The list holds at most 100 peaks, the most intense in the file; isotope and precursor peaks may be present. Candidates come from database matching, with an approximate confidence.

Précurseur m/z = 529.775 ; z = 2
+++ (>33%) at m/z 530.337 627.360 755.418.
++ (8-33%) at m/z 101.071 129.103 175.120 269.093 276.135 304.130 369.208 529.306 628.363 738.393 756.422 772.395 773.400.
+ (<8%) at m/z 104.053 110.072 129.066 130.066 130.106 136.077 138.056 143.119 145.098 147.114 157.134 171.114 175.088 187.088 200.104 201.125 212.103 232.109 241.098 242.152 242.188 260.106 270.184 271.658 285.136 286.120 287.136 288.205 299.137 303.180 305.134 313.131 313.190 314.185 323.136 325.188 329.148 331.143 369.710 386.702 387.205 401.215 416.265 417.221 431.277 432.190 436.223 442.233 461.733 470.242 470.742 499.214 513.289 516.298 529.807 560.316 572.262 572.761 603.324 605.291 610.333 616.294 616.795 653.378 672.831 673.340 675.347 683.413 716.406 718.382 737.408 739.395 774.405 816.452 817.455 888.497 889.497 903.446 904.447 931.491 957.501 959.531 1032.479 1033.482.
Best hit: TW[+15.9949]QPNLQR (confidence 90%)
Monoisotopic mass: 1057.5305 Da
Matched intensity: 44%
Bonds covered: 6 of 7
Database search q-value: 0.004
Protein: Large ribosomal subunit protein bL28 (rpmB, A0A1M6KG55)
Residues: 28-35
Precursor neutral mass: 1057.535 Da
Order not shown by the fragments: P4-N5
Ion assignments:
ion	m/z
y5	627.360
y6	755.418
y5 isotope	628.363
immonium Q	101.071
b2	304.130
y6-NH3	738.393
y1	175.120
y6 isotope	756.422
a2	276.135
b3	432.190
y5-NH3	610.333
y2	303.180
b2-H2O	286.120
y6-NH3 isotope	739.395
int W[+15.9949]Q	331.143
y5++	314.185
y3	416.265
int PNL	325.188
b2 isotope	305.134
int LQ	242.152
y7	957.501
int PN	212.103

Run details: Material from Desulfofundulus sp. TPOSR was analysed. The study asks which enzymes a newly isolated thermophilic sulfate reducer uses to oxidise methanol, since its methyl transferase operon is incomplete. Cells were grown with sulfate and methanol, ethanol or lactate as electron donor, in medium with or without cobalt and vitamin B12, and whole-cell proteomes were compared by label-free quantification. Conditions of this sample: strain: TPOSR (DSM 110707); genome: GCF_011393055.1; material: cells; treatment: lactate (20 mM) as electron donor; time: mid-exponential phase. Proteolytic enzyme: trypsin. The instrument in this experiment was Orbitrap Exploris 480; ions were fragmented by HCD.